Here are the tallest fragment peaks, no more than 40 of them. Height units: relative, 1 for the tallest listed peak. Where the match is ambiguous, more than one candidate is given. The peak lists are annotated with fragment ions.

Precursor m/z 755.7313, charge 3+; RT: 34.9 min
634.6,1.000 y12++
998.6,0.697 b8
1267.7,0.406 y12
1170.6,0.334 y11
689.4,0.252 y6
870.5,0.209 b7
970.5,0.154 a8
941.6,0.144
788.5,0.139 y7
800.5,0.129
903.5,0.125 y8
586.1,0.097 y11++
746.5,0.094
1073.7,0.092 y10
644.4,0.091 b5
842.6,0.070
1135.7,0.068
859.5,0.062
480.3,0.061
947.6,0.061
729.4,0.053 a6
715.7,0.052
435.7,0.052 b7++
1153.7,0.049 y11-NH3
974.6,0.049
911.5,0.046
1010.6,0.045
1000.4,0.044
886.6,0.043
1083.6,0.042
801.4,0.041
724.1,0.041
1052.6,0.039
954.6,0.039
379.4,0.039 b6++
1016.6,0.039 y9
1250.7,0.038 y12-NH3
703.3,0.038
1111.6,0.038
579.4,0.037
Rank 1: TRC[Carbamidomethyl]PELIQPPGLDVPQAAFR - very high, 99%
Calculated monoisotopic mass: 2264.1736 Da
Error: -0.7 ppm
Intensity explained: 75%
Bonds covered: 10 of 19
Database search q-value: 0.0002
Observed mass: 2264.172 Da

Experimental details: Experimental condition: run type: fraction series; organism: Candidatus Nanohaloarchaeum antarcticus with Halorubrum lacusprofundi (enrichment co-culture); material: cells (whole cell protein extract); extract: SDS-PAGE gel slice, in-gel trypsin digest; fraction: gel slice 52-95 kDa. Enzymatic digestion was performed using trypsin. These spectra were measured on Orbitrap Fusion Lumos. Expect fragment mass errors of up to 0.5 m/z.